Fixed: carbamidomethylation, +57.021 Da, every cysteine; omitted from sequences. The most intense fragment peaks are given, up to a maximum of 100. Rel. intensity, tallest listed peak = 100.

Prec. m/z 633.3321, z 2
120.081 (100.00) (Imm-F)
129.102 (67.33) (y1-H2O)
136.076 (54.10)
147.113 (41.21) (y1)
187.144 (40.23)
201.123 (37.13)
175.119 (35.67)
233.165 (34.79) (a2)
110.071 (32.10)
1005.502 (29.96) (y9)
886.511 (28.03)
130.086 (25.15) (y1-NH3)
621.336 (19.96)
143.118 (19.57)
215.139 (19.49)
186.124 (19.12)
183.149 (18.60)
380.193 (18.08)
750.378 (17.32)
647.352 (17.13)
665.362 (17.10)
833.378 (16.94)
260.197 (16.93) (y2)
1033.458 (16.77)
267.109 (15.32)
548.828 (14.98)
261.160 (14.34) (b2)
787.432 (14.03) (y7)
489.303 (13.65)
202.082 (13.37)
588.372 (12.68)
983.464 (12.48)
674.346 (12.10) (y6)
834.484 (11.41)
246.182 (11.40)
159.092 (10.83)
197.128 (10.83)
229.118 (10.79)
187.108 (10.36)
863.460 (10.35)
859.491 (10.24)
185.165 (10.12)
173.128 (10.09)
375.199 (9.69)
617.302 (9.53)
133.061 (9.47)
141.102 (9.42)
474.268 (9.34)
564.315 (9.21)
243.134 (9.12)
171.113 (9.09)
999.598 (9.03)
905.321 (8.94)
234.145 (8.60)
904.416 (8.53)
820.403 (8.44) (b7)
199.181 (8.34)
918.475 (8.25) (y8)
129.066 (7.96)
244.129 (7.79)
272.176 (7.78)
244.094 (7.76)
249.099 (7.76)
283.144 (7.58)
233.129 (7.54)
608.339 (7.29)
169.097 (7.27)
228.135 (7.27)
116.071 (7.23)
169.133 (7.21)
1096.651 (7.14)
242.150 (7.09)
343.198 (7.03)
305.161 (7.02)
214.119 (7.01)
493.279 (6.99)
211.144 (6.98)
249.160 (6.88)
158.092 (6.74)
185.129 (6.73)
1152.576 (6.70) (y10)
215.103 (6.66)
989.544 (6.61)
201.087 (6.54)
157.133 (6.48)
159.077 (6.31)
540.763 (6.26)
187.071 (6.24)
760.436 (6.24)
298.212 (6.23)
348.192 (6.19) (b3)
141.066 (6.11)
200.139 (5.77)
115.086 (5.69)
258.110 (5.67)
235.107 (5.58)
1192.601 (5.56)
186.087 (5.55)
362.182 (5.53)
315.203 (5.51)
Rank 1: IFSMLNNADIK
Match confidence: 99%
Molecular formula: C56H92N14O17S
Bonds covered: 8 of 10
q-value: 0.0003
Order taken from the database: A8-D9

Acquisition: Peptides were produced with trypsin as the protease. The peptide ions were fragmented by HCD; the mass spectrometer was Orbitrap Exploris 480.